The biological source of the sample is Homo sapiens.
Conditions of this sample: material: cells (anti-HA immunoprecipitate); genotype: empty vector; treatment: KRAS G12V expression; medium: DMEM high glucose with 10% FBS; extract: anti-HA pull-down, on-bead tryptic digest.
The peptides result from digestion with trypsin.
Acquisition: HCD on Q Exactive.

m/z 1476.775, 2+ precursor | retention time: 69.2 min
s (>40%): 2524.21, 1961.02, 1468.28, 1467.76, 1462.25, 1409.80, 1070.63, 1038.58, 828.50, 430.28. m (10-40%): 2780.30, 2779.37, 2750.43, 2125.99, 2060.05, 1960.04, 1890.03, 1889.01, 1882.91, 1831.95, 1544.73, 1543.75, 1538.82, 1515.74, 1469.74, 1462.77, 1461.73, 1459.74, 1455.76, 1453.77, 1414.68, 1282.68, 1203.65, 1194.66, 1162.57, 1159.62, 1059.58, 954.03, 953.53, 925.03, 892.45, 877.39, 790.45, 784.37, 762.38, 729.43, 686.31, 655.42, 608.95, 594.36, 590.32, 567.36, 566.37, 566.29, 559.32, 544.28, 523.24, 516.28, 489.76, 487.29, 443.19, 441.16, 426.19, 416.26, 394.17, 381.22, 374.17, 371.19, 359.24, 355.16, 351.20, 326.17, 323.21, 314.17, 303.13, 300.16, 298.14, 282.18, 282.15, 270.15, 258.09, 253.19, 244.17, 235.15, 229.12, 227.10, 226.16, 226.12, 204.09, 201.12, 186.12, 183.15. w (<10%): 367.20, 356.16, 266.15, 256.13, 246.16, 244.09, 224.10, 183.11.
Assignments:
246.16  y2
359.24  y3
430.28  y4
559.32  y5
729.43  y7
828.50  y8
1070.63  y10
1409.80  y13
1538.82  y14
925.03  y17++
953.53  y18++
1038.58  y20++
1159.62  y22++
303.13  b3
877.39  b9
1414.68  b15
1543.75  b16
1882.91  b19
1889.01  y18-NH3
1960.04  y19-NH3
1194.66  y23-NH3++
443.19  b5-H2O
1515.74  a16
1467.76  precursor-H2O++
1468.28  precursor-NH3++
226.12  internal AGP
282.15  internal EVA-H2O
300.16  internal EVA
314.17  internal EAL
374.17  internal SQSA
954.03  y18++ isotope
1961.02  y19-NH3 isotope
Call: SSQSASSLEVAGPGREPLELEVAVEALAR
P(correct): 0.98
Mods: none; Elemental formula: C125H210N36O46; Share of listed intensity explained: 44%; Cleavages seen: 14 of 28